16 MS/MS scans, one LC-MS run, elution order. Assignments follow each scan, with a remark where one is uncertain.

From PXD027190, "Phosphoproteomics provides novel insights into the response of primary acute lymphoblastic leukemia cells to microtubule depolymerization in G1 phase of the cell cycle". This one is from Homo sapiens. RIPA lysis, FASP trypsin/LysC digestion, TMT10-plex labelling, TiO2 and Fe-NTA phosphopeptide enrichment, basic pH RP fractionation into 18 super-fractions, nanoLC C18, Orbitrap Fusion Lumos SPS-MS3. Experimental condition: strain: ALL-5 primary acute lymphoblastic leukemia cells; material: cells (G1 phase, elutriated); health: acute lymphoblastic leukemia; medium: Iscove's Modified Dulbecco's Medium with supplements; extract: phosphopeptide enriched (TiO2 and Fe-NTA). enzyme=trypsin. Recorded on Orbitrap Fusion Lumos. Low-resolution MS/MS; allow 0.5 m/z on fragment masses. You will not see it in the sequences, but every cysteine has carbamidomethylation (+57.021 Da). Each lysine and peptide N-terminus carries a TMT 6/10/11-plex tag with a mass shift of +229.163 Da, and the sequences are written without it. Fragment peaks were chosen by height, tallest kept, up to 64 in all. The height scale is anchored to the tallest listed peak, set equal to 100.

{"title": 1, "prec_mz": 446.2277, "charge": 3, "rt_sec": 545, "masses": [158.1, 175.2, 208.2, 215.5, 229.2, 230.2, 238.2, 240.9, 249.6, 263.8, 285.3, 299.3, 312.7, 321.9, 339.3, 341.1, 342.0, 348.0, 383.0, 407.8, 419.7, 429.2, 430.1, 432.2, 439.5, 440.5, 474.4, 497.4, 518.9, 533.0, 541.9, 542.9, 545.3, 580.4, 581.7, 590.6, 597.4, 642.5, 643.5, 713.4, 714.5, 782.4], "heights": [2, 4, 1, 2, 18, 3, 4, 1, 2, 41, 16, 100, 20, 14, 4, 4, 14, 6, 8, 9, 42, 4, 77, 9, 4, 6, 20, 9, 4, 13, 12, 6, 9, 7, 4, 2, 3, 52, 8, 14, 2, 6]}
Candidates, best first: {"ARS[Phospho]APAGGGGAR": 0.99}
Calculated mass: 1335.6612 Da
Bond coverage: 6 of 11
Protein: Protein phosphatase 1 regulatory subunit 3E (PPP1R3E, Q9H7J1)
Fragment annotation:
299.3 b4-H3PO4++
642.5 y8
263.8 b3-H3PO4++
474.4 y6
285.3 y3-H2O
713.4 y9
321.9 y8++
533.0 b11-H3PO4++
497.4 b10-H3PO4++
545.3 y7
643.5 y8 isotope
782.4 y10-H3PO4
348.0 b5-H3PO4++
518.9 y11++
439.5 b2-H2O
175.2 y1
597.4 b4-H3PO4
158.1 y1-NH3
714.5 y9 isotope

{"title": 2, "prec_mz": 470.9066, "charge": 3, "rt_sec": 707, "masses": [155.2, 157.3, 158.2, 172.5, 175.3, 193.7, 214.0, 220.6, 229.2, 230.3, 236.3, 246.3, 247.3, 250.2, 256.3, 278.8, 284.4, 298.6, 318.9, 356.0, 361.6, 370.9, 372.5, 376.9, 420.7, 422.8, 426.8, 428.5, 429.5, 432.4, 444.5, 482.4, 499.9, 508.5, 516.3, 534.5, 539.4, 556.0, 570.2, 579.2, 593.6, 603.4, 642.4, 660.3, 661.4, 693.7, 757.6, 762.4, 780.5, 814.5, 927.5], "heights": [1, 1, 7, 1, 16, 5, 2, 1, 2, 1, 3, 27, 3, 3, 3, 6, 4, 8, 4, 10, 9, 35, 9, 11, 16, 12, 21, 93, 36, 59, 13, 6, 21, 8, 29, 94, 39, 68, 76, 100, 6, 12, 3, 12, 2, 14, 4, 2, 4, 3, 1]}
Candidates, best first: {"RLGPGSSGGS[Phospho]AR": 0.95}
Calculated mass: 1409.6979 Da
Bond coverage: 7 of 11
Protein: Transmembrane protein 11, mitochondrial (TMEM11, P17152)
Fragment annotation:
534.5 b10-H3PO4++
428.5 y9++
570.2 b11-H3PO4++
539.4 b3-NH3
370.9 y8-H2O++
516.3 y6-H3PO4
246.3 y2
499.9 b9++
175.3 y1
603.4 y7-H3PO4
660.3 y8-H3PO4
356.0 b5++
372.5 y4-H3PO4
298.6 y6-H2O++
278.8 b3++
482.4 b2-NH3
193.7 b1++
780.5 b6-NH3
757.6 y9-H3PO4
250.2 b2++
814.5 y10-H3PO4
229.2 y2-NH3
661.4 y8-H3PO4 isotope
927.5 y11-H3PO4

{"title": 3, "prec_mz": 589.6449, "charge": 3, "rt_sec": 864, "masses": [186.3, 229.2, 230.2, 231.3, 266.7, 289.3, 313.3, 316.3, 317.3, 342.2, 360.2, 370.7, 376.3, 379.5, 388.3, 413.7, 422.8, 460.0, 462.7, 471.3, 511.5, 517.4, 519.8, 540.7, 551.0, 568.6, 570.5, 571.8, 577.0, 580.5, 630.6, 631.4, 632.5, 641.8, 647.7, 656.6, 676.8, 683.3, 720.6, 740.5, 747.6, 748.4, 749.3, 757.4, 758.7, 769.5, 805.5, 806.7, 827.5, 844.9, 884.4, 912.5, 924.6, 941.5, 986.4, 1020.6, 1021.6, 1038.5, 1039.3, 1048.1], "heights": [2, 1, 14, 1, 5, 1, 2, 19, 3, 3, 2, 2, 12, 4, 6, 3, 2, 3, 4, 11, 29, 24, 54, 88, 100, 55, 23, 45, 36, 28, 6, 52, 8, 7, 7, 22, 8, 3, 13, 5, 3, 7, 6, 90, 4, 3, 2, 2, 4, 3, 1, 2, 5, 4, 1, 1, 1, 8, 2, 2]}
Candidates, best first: {"SAENPPSGS[Phospho]VRK": 0.95}
Calculated mass: 1765.9130 Da
Bond coverage: 5 of 11
Protein: Mortality factor 4-like protein 2 (MORF4L2, Q15014)
Fragment annotation:
757.4 y5-H3PO4
568.6 b9++ or y8++
519.8 b9-H3PO4++ or y8-H3PO4++
631.4 y3 or b4
577.0 y9-H3PO4++
511.5 y7-H2O++
517.4 b3
316.3 y3++ or b4++
376.3 y1
471.3 y7-H3PO4++
676.8 y11-H3PO4++
647.7 b11-H3PO4++
388.3 b2
924.6 y6-H2O
266.7 y2++
912.5 b7

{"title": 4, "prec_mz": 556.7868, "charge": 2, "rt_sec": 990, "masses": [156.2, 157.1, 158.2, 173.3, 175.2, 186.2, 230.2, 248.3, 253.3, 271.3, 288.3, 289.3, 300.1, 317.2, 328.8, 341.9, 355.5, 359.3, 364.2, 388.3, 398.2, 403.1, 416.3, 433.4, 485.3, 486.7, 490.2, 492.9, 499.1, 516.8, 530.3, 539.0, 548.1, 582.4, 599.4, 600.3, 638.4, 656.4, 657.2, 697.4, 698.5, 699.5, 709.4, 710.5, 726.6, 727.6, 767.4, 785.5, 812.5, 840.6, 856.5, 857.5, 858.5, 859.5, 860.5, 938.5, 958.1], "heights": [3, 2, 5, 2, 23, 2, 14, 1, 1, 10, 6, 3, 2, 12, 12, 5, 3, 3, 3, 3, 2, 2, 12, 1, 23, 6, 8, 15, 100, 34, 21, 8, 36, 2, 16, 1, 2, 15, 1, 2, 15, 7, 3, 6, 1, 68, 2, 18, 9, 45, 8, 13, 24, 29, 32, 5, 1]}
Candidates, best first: {"SVS[Phospho]NGALR": 0.80, "S[Phospho]VSNGALR": 0.20}
The fragments leave the site open.
Protein: Tyrosine-protein phosphatase non-receptor type 14 (PTPN14, Q15678)
Fragment annotation, assuming the first:
840.6 b7-H3PO4
548.1 prec-H2O++
175.2 y1
485.3 b3-H3PO4
530.3 y5
599.4 y6-H3PO4 or b4-H3PO4
698.5 y7-H3PO4
656.4 b5-H3PO4
416.3 y4 or b2
317.2 b1
271.3 y2-NH3
699.5 y7-H3PO4 isotope
288.3 y2
938.5 b7
158.2 y1-NH3
388.3 a2
359.3 y3
657.2 b5-H3PO4 isotope

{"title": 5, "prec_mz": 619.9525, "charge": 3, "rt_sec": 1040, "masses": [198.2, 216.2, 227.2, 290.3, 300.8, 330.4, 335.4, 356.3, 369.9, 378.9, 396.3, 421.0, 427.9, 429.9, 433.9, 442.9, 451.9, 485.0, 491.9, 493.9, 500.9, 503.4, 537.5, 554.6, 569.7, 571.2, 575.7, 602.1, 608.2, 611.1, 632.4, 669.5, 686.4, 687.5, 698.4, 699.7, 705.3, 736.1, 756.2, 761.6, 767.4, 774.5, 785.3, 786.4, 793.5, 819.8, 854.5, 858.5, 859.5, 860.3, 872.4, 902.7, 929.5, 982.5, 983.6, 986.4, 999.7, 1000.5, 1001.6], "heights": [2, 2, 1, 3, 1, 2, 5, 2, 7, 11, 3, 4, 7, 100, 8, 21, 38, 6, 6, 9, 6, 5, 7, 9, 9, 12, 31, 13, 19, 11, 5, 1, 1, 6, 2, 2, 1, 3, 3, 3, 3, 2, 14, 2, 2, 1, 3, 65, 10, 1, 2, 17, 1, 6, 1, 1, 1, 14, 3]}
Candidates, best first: {"T[Phospho]VSTSSQPEENVDR": 0.70, "TVS[Phospho]TSSQPEENVDR": 0.25}
The fragments leave the site open.
Protein: Tyrosine-protein kinase ABL2 (ABL2, P42684)
Fragment annotation, assuming the first:
429.9 y7++
858.5 y7
451.9 b7-H3PO4++
902.7 b7-H3PO4
1000.5 b7
785.3 b5 or b12++
859.5 y7 isotope
493.9 y8++
537.5 y9++
982.5 b7-H2O
491.9 b7-H2O++
687.5 b5-H3PO4
632.4 y5
503.4 y4
290.3 y2
736.1 b12-H3PO4++
1001.6 b7 isotope
761.6 y6
767.4 b5-H2O
854.5 b6-H2O
774.5 b6-H3PO4
983.6 b7-H2O isotope

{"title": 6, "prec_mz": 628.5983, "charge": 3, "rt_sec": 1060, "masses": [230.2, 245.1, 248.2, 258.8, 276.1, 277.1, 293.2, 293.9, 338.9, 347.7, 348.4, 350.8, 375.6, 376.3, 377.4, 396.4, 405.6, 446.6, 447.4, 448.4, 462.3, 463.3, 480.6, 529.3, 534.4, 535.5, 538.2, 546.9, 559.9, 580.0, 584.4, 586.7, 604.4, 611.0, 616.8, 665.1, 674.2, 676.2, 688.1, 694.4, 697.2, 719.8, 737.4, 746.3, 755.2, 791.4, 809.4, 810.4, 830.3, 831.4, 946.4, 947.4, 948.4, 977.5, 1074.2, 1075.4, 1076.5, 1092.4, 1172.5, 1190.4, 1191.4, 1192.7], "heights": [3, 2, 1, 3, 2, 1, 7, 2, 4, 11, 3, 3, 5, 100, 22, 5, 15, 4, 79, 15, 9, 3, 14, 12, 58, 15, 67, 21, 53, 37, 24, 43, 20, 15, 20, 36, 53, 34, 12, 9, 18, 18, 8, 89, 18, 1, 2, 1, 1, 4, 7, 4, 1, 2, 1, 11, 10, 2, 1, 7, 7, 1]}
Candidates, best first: {"TMS[Phospho]SDDEDCSAK": 0.50, "TMSS[Phospho]DDEDCSAK": 0.40}
The fragments leave the site open.
Protein: Integrator complex subunit 10 (INTS10, Q9NVR2)
Fragment annotation, assuming the first:
376.3 y1
447.4 y2
538.2 b7++
534.4 y3
586.7 b8-H2O++
676.2 b9++
377.4 y1 isotope
546.9 b8-H3PO4++
755.2 b11++
405.6 y5++
448.4 y2 isotope
535.5 y3 isotope
529.3 b7-H2O++
1075.4 b7
347.7 y4++
462.3 b2
694.4 y4
946.4 b6
1190.4 b8
947.4 b6 isotope
831.4 b5
463.3 b2 isotope
977.5 b7-H3PO4
1092.4 b8-H3PO4

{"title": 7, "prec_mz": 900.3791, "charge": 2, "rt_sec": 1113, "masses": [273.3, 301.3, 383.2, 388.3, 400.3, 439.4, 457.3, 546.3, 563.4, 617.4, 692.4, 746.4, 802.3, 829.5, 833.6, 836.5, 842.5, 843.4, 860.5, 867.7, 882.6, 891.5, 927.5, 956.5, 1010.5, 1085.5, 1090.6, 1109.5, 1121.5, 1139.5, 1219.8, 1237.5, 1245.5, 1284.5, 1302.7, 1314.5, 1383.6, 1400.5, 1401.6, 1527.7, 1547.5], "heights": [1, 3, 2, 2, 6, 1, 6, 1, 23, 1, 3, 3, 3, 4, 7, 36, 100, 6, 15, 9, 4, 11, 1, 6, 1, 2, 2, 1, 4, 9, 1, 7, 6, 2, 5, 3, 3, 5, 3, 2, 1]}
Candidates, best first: {"ASS[Phospho]CETYEYPQR": 0.95}
Calculated mass: 1798.7436 Da
Bond coverage: 7 of 11
Protein: GRB2-associated-binding protein 2 (GAB2, Q9UQC2)
Fragment annotation:
563.4 y4
891.5 prec-H2O++
1139.5 b8-H3PO4
1237.5 b8
1245.5 y9
400.3 y3
457.3 b3-H3PO4
956.5 y7
1400.5 b9
1302.7 b9-H3PO4
746.4 b5-H3PO4
692.4 y5
1383.6 b9-NH3
1314.5 y10-H3PO4
301.3 b1
388.3 b2
383.2 y3-NH3
1527.7 b11-H3PO4
617.4 b4-H3PO4
546.3 y4-NH3
927.5 b6-H2O
1010.5 b7-H3PO4
273.3 a1

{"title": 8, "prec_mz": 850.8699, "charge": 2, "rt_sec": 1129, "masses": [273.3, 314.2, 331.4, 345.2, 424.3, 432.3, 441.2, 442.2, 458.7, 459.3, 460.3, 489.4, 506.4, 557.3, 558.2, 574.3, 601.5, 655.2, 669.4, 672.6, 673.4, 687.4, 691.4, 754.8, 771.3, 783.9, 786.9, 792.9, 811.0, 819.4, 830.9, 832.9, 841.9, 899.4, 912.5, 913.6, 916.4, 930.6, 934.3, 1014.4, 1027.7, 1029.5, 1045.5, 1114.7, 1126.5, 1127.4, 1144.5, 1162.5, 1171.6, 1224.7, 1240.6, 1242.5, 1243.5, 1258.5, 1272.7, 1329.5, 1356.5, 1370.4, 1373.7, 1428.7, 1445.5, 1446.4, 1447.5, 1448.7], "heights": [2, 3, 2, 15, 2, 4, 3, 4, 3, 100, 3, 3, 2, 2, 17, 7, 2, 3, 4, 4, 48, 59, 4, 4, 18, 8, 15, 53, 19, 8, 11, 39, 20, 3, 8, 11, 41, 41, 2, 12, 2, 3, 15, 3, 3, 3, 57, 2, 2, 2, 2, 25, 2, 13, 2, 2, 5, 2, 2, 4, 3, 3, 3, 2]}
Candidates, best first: {"DSGS[Phospho]DQDLDGAGVR": 0.98}
Calculated mass: 1699.7253 Da
Bond coverage: 10 of 13
Protein: Zinc finger CCCH domain-containing protein 18 (ZC3H18, Q86VM9)
Fragment annotation:
459.3 y5
687.4 y7
1144.5 b9-H3PO4
673.4 b5-H3PO4
930.6 y9
916.4 b7-H3PO4
1242.5 b9
841.9 prec-H2O++
771.3 b5
558.2 b4-H3PO4
1045.5 y10
345.2 b1
1258.5 y13-H3PO4
1014.4 b7
912.5 y9-H2O
574.3 y6
1356.5 y13
669.4 y7-H2O
432.3 b2
1428.7 b13-H3PO4
442.2 y5-NH3
1029.5 b8-H3PO4
489.4 b3
1127.4 b8
899.4 b6
314.2 y3-NH3
441.2 y5-H2O
460.3 y5 isotope
1171.6 y12-H3PO4
1272.7 b11-H3PO4
1329.5 b12-H3PO4
1243.5 b9 isotope
1370.4 b11
557.3 y6-NH3

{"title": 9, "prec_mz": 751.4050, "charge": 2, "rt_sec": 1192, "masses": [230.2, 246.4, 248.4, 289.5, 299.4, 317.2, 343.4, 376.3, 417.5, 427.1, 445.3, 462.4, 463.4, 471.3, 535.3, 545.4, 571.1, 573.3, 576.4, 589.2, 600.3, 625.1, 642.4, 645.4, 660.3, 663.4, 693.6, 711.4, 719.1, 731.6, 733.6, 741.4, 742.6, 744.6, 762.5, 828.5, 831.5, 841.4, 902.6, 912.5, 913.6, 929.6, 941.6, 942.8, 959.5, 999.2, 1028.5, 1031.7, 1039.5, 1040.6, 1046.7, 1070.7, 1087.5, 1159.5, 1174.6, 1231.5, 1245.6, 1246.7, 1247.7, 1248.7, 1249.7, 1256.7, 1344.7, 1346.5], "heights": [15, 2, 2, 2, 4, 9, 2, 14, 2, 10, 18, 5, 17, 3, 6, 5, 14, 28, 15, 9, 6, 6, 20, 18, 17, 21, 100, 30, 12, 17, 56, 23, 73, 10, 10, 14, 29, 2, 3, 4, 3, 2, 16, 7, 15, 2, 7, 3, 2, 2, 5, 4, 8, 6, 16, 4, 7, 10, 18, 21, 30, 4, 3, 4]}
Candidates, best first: {"SQQS[Phospho]VSLSK": 0.65, "SQQSVS[Phospho]LSK": 0.35}
The fragments leave the site open.
Protein: A-kinase anchor protein 13 (AKAP13, Q12802)
Fragment annotation, assuming the first:
742.6 prec-H2O++
831.5 y6-H3PO4
573.3 b3
741.4 b5-H3PO4
663.4 y4
642.4 b4-H3PO4
445.3 b2
645.4 y4-H2O
463.4 y2
941.6 b7-H3PO4
576.4 y3
959.5 y7-H3PO4
828.5 b6-H3PO4
376.3 y1
762.5 y5
427.1 b2-H2O
317.2 b1
1087.5 y8-H3PO4
1028.5 b8-H3PO4
545.4 a3
912.5 y6-NH3
929.6 y6

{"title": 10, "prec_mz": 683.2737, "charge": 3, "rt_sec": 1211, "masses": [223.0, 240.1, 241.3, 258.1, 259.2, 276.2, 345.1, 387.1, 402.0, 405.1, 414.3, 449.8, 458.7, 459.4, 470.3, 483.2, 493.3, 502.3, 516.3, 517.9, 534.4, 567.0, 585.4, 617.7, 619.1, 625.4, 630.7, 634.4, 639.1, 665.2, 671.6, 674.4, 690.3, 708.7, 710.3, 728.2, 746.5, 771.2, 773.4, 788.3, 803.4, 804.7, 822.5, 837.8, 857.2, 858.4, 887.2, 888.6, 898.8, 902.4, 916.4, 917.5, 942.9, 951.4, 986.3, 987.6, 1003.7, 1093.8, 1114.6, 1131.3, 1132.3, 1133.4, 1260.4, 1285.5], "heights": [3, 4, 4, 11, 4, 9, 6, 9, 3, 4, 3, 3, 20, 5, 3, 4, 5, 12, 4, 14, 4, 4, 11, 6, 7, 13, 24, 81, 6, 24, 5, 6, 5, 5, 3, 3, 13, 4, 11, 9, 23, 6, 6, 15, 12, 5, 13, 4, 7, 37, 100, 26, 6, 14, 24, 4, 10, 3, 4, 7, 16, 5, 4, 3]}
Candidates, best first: {"EEEEGISQESS[Phospho]EEEQ": 0.65, "EEEEGISQES[Phospho]SEEEQ": 0.30}
The fragments leave the site open.
Protein: High mobility group protein HMG-I/HMG-Y (HMGA1, P17096)
Fragment annotation, assuming the first:
916.4 b6
902.4 b14-H3PO4++
665.2 b10-H2O++
630.7 b9++
803.4 b5
458.7 b6++
1132.3 y9
837.8 b13-H3PO4++
951.4 b14++
746.5 b4
887.2 b13++
502.3 b7++
258.1 y2-H2O
773.4 b12-H3PO4++
1003.7 b7
788.3 y6
276.2 y2
387.1 y3-H2O
674.4 b10++
822.5 b12++
690.3 y6-H3PO4
1133.4 y9 isotope
771.2 y6-NH3
405.1 y3
534.4 y4
516.3 y4-H2O
470.3 b2-H2O
1285.5 y11-NH3

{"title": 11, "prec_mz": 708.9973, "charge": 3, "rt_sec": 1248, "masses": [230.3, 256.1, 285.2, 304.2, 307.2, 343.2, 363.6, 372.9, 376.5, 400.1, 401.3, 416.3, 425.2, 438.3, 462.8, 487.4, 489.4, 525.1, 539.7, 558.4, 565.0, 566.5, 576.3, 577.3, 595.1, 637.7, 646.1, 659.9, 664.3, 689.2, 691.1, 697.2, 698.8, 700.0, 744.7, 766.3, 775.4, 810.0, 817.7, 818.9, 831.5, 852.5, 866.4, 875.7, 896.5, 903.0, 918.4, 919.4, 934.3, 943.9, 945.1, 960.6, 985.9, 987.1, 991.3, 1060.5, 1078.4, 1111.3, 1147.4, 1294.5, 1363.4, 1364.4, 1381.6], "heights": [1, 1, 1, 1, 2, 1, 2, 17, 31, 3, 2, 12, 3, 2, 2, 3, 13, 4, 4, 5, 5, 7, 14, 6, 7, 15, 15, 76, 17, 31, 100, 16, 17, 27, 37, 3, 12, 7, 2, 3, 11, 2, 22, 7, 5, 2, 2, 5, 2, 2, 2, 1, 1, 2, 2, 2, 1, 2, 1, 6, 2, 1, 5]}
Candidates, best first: {"STS[Phospho]M[Oxidation]DSGSSESPASLK": 0.35, "S[Phospho]TSM[Oxidation]DSGSSESPASLK": 0.30, "STSM[Oxidation]DS[Phospho]GSSESPASLK": 0.20, "ST[Phospho]SM[Oxidation]DSGSSESPASLK": 0.15}
The fragments leave the site open.
Protein: Intersectin-1 (ITSN1, Q15811)
Fragment annotation, assuming the first:
691.1 b11++ or b12-H3PO4++
744.7 y5
376.5 y1
866.4 b15-H2O++
372.9 y5++
697.2 y12++
576.3 y3
489.4 y2
775.4 b13++
416.3 y6++
831.5 y6
810.0 b14-H2O++
1294.5 b10
577.3 y3 isotope
558.4 y3-H2O
1381.6 b11
539.7 b8++
818.9 b14++
766.3 b13-H2O++
487.4 b3-H3PO4
991.3 b7
1078.4 b8

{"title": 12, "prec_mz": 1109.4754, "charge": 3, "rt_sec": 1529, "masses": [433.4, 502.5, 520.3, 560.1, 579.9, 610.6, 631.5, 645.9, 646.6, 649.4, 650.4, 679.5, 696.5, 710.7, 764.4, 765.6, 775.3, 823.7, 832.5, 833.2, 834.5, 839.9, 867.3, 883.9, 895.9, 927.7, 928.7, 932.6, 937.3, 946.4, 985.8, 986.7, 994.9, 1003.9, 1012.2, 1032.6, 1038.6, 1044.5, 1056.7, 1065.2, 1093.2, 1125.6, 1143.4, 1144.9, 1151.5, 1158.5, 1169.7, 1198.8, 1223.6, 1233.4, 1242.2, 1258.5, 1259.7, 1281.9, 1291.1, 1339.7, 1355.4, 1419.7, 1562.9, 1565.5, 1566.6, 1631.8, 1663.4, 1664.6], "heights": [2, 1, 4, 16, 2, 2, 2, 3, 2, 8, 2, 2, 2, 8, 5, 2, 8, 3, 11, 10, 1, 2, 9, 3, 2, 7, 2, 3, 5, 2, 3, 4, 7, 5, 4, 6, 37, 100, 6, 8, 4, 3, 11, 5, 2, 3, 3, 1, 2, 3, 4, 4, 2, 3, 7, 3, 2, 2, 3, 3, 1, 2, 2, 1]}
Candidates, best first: {"KETWDTAEEDS[Phospho]GTDS[Phospho]EYDESGK": 0.65, "KETWDTAEEDS[Phospho]GT[Phospho]DSEYDESGK": 0.25, "KETWDTAEEDSGT[Phospho]DS[Phospho]EYDESGK": 0.05}
The fragments leave the site open.
Protein: Ubiquitin carboxyl-terminal hydrolase 47 (USP47, Q96K76)
Fragment annotation, assuming the first:
1038.6 y7-H2O
560.1 b5++
832.5 y12++ or b10++
867.3 b11-H3PO4++
710.7 b8++
649.4 y4
927.7 y6
1056.7 y7
764.4 y5
520.3 y3
1125.6 y8-H3PO4
1233.4 b17-H3PO4++
1339.7 b18++
985.8 b4-H2O
895.9 b12-H3PO4++
631.5 y4-H2O
650.4 y4 isotope
1355.4 b19-H3PO4++
1151.5 b16-H3PO4++
610.6 b6++
1223.6 y8
765.6 y5 isotope
928.7 y6 isotope

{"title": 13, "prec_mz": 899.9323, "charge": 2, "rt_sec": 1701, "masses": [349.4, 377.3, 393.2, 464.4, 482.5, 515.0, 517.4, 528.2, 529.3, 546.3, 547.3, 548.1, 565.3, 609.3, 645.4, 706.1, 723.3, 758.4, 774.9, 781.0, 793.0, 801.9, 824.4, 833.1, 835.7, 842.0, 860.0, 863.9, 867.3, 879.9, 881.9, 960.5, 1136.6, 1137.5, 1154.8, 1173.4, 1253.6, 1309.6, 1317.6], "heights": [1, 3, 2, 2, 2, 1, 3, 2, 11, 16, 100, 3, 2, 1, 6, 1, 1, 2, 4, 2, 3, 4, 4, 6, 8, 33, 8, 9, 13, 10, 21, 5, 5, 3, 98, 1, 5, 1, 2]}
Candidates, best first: {"FST[Phospho]PPGELDGGISGR": 0.85, "FS[Phospho]TPPGELDGGISGR": 0.05, "FSTPPGELDGGIS[Phospho]GR": 0.05}
The fragments leave the site open.
Calculated mass: 1797.8501 Da
Bond coverage: 5 of 14
Protein: BCL11 transcription factor A (BCL11A, Q9H165)
Fragment annotation, assuming the first:
547.3 b3-H3PO4
1154.8 y12
546.3 y6
529.3 y6-NH3 or y11++
645.4 b3
1136.6 y12-H2O
1253.6 b9
960.5 y10
377.3 b1
464.4 b2
1317.6 y13-H2O

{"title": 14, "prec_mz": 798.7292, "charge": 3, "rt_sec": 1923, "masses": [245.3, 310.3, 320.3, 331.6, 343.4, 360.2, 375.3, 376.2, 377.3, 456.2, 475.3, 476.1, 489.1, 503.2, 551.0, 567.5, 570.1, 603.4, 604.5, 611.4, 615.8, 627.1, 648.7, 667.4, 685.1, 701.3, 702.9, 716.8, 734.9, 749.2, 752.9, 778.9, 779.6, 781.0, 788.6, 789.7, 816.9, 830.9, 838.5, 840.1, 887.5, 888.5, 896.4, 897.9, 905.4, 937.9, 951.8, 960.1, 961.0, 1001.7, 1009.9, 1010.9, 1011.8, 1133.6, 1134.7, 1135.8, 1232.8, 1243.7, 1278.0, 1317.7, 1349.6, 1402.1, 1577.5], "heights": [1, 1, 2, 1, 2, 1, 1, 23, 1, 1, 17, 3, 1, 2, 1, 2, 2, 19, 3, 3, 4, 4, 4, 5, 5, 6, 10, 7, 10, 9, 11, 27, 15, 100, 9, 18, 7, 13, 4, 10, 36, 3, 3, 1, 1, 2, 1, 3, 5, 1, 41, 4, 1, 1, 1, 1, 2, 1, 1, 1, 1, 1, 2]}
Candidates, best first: {"IIYDS[Phospho]DSESEETLQVK": 0.45, "IIYDSDS[Phospho]ESEETLQVK": 0.40, "IIYDSDSES[Phospho]EETLQVK": 0.05}
The fragments leave the site open.
Protein: Replication factor C subunit 1 (RFC1, P35251)
Fragment annotation, assuming the first:
1009.9 b15++
887.5 b13-H2O++
376.2 y1
603.4 y3
789.7 b11++
475.3 y2
830.9 y12++ or b12-H2O++
840.1 b12++
896.4 b13++
604.5 y3 isotope
611.4 b9-H3PO4++
476.1 y2 isotope
1577.5 b11
1232.8 b8
377.3 y1 isotope
1134.7 b8-H3PO4

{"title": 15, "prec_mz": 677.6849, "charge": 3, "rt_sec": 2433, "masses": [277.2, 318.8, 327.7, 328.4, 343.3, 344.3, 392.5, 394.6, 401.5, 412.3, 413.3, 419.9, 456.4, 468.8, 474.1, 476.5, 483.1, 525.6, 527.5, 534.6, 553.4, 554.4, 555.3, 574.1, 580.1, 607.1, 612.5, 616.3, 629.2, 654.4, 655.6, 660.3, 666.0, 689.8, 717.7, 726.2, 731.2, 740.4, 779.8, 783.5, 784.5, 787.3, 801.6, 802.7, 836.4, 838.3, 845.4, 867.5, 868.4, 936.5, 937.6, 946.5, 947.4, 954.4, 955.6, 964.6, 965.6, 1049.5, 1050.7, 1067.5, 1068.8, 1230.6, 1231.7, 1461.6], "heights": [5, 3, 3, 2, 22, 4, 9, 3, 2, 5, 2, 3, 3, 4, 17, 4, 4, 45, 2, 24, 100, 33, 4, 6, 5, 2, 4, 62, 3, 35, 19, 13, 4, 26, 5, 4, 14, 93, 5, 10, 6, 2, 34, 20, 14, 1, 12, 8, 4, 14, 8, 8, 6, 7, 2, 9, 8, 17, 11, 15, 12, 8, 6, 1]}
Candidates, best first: {"VES[Phospho]LESLYFTPIPAR": 0.95}
Calculated mass: 2030.0328 Da
Bond coverage: 8 of 14
Protein: Nuclear mitotic apparatus protein 1 (NUMA1, Q14980)
Fragment annotation:
553.4 y5
616.3 b8++
525.6 b7-H2O++
654.4 y6
801.6 y7
554.4 y5 isotope
689.8 b9++
534.6 b7++
343.3 y3
802.7 y7 isotope
655.6 y6 isotope
474.1 y8-H2O++
1049.5 b7-H2O
1067.5 b7
936.5 b6-H2O
731.2 b10-H2O++
845.4 b12++
1050.7 b7-H2O isotope
783.5 y7-H2O
964.6 y8
392.5 y7-H2O++
1230.6 b8
867.5 b5
937.6 b6-H2O isotope
954.4 b6
1231.7 b8 isotope
277.2 y5++
868.4 b5 isotope
483.1 y8++
456.4 y4
327.7 y6++
401.5 y7++
527.5 b3-H3PO4

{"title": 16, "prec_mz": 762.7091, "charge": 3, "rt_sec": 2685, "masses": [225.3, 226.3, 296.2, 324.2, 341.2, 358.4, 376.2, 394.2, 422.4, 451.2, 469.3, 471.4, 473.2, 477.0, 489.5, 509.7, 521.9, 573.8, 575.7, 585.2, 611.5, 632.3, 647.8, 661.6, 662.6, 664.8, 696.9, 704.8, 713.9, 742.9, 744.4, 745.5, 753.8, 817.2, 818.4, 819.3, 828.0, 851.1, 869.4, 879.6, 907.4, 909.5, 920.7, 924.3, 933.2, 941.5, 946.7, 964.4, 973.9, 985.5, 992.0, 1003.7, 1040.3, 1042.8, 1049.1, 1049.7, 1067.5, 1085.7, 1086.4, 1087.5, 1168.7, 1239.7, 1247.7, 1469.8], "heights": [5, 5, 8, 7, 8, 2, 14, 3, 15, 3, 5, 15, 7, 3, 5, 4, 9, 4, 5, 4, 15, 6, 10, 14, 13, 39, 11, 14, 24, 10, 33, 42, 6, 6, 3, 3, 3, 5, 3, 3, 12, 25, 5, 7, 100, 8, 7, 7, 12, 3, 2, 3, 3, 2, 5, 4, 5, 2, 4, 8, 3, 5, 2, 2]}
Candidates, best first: {"SVLEDFFTATEGQYQPQP": 0.90}
Calculated mass: 2285.1055 Da
Bond coverage: 7 of 17
Protein: Tyrosine-protein kinase Lck (LCK, P06239)
Fragment annotation:
745.5 a5
909.5 b14++
611.5 b9-H2O++
973.9 b15++
341.2 y3
324.2 y3-NH3
964.4 b15-H2O++
632.3 y5
469.3 y4
1067.5 b7
1239.7 b9
1049.7 b7-H2O
828.0 b13++
451.2 y4-H2O
1168.7 b8
1469.8 b11